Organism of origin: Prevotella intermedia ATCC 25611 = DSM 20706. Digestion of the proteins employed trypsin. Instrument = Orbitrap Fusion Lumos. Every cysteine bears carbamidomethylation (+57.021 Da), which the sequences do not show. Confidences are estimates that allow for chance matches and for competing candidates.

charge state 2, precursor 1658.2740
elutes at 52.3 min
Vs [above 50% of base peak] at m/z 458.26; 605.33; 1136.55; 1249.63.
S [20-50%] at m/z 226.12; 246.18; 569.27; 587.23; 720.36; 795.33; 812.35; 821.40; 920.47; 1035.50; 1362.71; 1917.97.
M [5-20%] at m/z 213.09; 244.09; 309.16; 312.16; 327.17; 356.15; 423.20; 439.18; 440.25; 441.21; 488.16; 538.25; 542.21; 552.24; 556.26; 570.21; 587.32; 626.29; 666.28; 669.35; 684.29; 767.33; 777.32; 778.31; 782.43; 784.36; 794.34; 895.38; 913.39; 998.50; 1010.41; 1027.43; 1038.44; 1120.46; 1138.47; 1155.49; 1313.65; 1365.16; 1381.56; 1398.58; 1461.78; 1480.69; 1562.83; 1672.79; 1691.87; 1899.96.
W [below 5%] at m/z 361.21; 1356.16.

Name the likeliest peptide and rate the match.
1. VDENEPQTNQGGEPEETVILTDVTDFPDVK (confidence 99%)

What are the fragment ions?
y4 458.26, y5 605.33, y11 1249.63, y10 1136.55, y17 1917.97, y7 821.40, y12 1362.71, y2 246.18, y9 1035.50, y8 920.47, PQTNQ internal 569.27, y6 720.36, PQ internal 226.12, b5 587.23, PQTN internal 441.21, PQT internal 327.17, y25++ 1365.16, b10 1155.49, y13 1461.78, PEETVI internal 669.35, y14 1562.83, b13-NH3 1381.56, DENE internal 488.16, PD internal 213.09, PDV internal 312.16, b13 1398.58, PQT-H2O internal 309.16, EPE internal 356.15, b9 1027.43, b8 913.39, PEETV internal 556.26, PQTNQG internal 626.29, b10-NH3 1138.47, EN internal 244.09, b8-H2O 895.38, y5-H2O 587.32, y4-H2O 440.25, y17-H2O 1899.96, y15 1691.87, b9-NH3 1010.41, y25-H2O++ 1356.16, y3 361.21

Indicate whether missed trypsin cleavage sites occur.
Zero missed sites.

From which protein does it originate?
Uncharacterized protein (CTM62_04160, A0A2D3L603), residues 174 to 203 (shared; other genes: 5).

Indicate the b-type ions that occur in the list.
b5, b8, b9, b10 and b13.

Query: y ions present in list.
y2, y3, y4, y5, y6, y7, y8, y9, y10, y11, y12, y13, y14, y15, y17 and y25.